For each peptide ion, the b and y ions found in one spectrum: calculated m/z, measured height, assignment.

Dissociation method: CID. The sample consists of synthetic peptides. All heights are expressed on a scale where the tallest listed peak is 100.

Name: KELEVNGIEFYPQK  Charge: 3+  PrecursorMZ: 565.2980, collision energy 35
186.118 : 1 (b3^2)
186.616 : 1 (y3^2)
258.145 : 2 (b2)
268.147 : 1 (y4^2)
275.171 : 1 (y2)
300.174 : 1 (b5^2)
341.682 : 6 (y5^2)
357.195 : 3 (b6^2)
371.229 : 3 (b3)
372.224 : 36 (y3)
385.706 : 12 (b7^2)
406.203 : 15 (y6^2)
442.248 : 36 (b8^2)
462.745 : 16 (y7^2)
491.256 : 6 (y8^2)
500.271 : 10 (b4)
506.769 : 38 (b9^2)
535.287 : 33 (y4)
548.277 : 62 (y9^2)
580.303 : 13 (b10^2)
597.811 : 3 (y10^2)
599.340 : 12 (b5)
661.835 : 18 (b11^2)
662.333 : 18 (y11^2)
682.356 : 56 (y5)
710.361 : 3 (b12^2)
713.383 : 4 (b6)
718.875 : 2 (y12^2)
770.404 : 30 (b7)
774.391 : 22 (b13^2)
783.396 : 2 (y13^2)
811.398 : 100 (y6)
883.488 : 18 (b8)
924.483 : 2 (y7)
981.504 : 1 (y8)
1012.531 : 4 (b9)
1095.547 : 1 (y9)
1159.599 : 1 (b10)
1194.615 : 1 (y10)
1322.663 : 1 (b11)
1323.658 : 1 (y11)

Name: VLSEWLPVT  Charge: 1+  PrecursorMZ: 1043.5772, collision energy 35
300.192 : 1 (b3)
316.187 : 3 (y3)
429.234 : 8 (b4)
429.271 : 8 (y4)
615.314 : 25 (b5)
615.350 : 25 (y5)
728.398 : 100 (b6)
744.393 : 1 (y6)
825.451 : 3 (b7)
831.425 : 2 (y7)
924.519 : 28 (b8)
944.509 : 1 (y8)

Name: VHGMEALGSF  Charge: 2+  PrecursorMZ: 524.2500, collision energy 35
166.086 : 31 (y1)
237.135 : 3 (b2)
253.118 : 20 (y2)
277.623 : 1 (b5^2)
294.156 : 1 (b3)
310.140 : 30 (y3)
313.142 : 1 (b6^2)
369.684 : 3 (b7^2)
398.195 : 4 (b8^2)
423.224 : 18 (y4)
425.197 : 3 (b4)
441.711 : 52 (b9^2)
474.716 : 1 (y9^2)
494.261 : 9 (y5)
554.239 : 10 (b5)
623.304 : 3 (y6)
625.276 : 29 (b6)
738.360 : 100 (b7)
754.344 : 1 (y7)
795.382 : 46 (b8)
811.365 : 2 (y8)
882.414 : 89 (b9)
948.424 : 1 (y9)

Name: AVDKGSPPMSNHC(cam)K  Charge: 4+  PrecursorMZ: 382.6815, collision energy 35
147.113 : 1 (y1)
154.075 : 1 (y2^2)
171.113 : 26 (b2)
207.621 : 1 (b4^2)
215.764 : 1 (y5^3)
222.605 : 1 (y3^2)
236.132 : 1 (b5^2)
279.626 : 9 (y4^2)
279.648 : 9 (b6^2)
286.140 : 1 (b3)
291.795 : 3 (y7^3)
307.143 : 2 (y2)
323.142 : 2 (y5^2)
328.174 : 11 (b7^2)
353.157 : 2 (y9^3)
372.164 : 1 (y10^3)
376.701 : 3 (b8^2)
388.663 : 5 (y6^2)
407.861 : 1 (b12^3)
414.235 : 1 (b4)
437.189 : 99 (y7^2)
442.221 : 3 (b9^2)
444.202 : 2 (y3)
461.204 : 1 (b13^3)
471.256 : 1 (b5)
485.715 : 30 (y8^2)
485.737 : 30 (b10^2)
486.227 : 100 (y13^3)
529.231 : 1 (y9^2)
557.742 : 6 (y10^2)
558.245 : 29 (y4)
558.288 : 29 (b6)
611.288 : 1 (b12^2)
621.790 : 1 (y11^2)
645.277 : 4 (y5)
655.341 : 1 (b7)
679.303 : 1 (y12^2)
691.303 : 1 (b13^2)
776.318 : 1 (y6)
873.371 : 1 (y7)
883.434 : 1 (b9)
1084.509 : 1 (b11)

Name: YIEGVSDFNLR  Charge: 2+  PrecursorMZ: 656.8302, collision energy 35
277.155 : 17 (b2)
288.203 : 3 (y2)
376.190 : 1 (y6^2)
402.246 : 5 (y3)
406.197 : 10 (b3)
454.235 : 1 (y8^2)
463.219 : 6 (b4)
518.757 : 18 (y9^2)
549.314 : 13 (y4)
562.287 : 31 (b5)
575.299 : 3 (y10^2)
649.319 : 3 (b6)
664.341 : 13 (y5)
751.373 : 100 (y6)
764.346 : 4 (b7)
850.442 : 10 (y7)
907.463 : 41 (y8)
911.415 : 2 (b8)
1025.457 : 2 (b9)
1036.506 : 54 (y9)
1138.542 : 2 (b10)
1149.590 : 1 (y10)

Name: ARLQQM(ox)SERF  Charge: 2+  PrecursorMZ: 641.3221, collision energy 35
228.146 : 13 (b2)
299.177 : 1 (b5^2)
322.187 : 52 (y2)
341.230 : 8 (b3)
372.695 : 1 (b6^2)
451.230 : 7 (y3)
469.288 : 24 (b4)
471.211 : 8 (y7^2)
527.753 : 16 (y8^2)
538.262 : 21 (y4)
558.783 : 100 (b9^2)
597.347 : 33 (b5)
685.297 : 11 (y5)
744.382 : 13 (b6)
813.356 : 20 (y6)
831.414 : 12 (b7)
941.415 : 10 (y7)
960.457 : 51 (b8)
1054.499 : 22 (y8)

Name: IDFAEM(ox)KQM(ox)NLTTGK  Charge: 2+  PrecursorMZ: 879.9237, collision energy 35
305.182 : 10 (y3)
376.187 : 3 (b3)
390.700 : 1 (y7^2)
406.230 : 19 (y4)
426.202 : 1 (b7^2)
447.224 : 3 (b4)
490.231 : 1 (b8^2)
519.314 : 7 (y5)
563.749 : 1 (b9^2)
576.266 : 7 (b5)
592.294 : 4 (y10^2)
620.770 : 1 (b10^2)
633.357 : 8 (y6)
656.815 : 3 (y11^2)
677.312 : 4 (b11^2)
692.334 : 8 (y12^2)
723.302 : 6 (b6)
765.868 : 100 (y13^2)
778.360 : 1 (b13^2)
780.392 : 12 (y7)
806.871 : 10 (b14^2)
823.382 : 4 (y14^2)
851.397 : 8 (b7)
908.451 : 16 (y8)
979.455 : 7 (b8)
1036.546 : 10 (y9)
1126.491 : 5 (b9)
1183.581 : 12 (y10)
1240.534 : 4 (b10)
1312.624 : 4 (y11)
1353.618 : 7 (b11)
1454.665 : 3 (b12)
1530.729 : 1 (y13)
1555.713 : 3 (b13)
1612.734 : 1 (b14)